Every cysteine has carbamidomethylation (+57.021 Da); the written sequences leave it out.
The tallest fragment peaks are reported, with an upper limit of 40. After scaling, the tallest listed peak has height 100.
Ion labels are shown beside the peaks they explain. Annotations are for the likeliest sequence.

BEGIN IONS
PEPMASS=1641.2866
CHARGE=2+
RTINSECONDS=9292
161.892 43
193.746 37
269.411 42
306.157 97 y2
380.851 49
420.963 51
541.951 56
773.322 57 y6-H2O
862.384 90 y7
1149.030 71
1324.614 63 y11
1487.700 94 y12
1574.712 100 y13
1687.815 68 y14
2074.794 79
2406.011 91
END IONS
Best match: AAVSDQLDNTYTMALLSYTFTLAQNQDMR
Match confidence: low, 60%
Observed mass: 3280.559 Da

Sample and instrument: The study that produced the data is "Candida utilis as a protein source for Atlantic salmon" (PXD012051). Sample origin: Salmo salar. Sample details: material: blood plasma. Digestion enzyme: trypsin. Spectrometer: Q Exactive.